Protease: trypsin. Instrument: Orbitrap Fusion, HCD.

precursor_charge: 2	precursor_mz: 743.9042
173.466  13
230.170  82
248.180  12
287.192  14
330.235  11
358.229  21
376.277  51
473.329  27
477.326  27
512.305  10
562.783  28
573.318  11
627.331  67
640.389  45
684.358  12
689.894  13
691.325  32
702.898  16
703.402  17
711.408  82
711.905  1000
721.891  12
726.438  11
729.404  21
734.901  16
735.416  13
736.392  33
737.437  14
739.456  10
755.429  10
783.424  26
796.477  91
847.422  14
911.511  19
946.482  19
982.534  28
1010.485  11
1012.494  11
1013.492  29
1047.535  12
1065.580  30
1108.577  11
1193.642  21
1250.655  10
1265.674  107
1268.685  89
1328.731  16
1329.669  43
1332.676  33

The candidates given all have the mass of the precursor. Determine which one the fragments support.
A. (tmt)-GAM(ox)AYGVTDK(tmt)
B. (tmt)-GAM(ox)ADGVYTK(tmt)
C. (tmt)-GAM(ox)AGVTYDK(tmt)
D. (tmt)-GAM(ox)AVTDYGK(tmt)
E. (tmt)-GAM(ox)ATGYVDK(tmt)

Choice B ((tmt)-GAM(ox)ADGVYTK(tmt)). Match counts for b and y ions: 5 for A, 12 for B, 5 for C, 5 for D and 5 for E.

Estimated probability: 0.99
Identified fragments: [(230.170, "intact tag"), (287.192, "b1"), (330.235, "a2"), (358.229, "b2"), (376.277, "y1"), (477.326, "y2"), (512.305, "b4-CH4SO"), (627.331, "b5-CH4SO"), (640.389, "y3"), (684.358, "b6-CH4SO"), (691.325, "b5"), (711.905, "parent-CH4SO^2"), (734.901, "parent-H2O^2"), (739.456, "y4"), (783.424, "b7-CH4SO"), (796.477, "y5"), (847.422, "b7"), (911.511, "y6"), (946.482, "b8-CH4SO"), (982.534, "y7"), (1010.485, "b8"), (1047.535, "b9-CH4SO"), (1065.580, "y8-CH4SO")]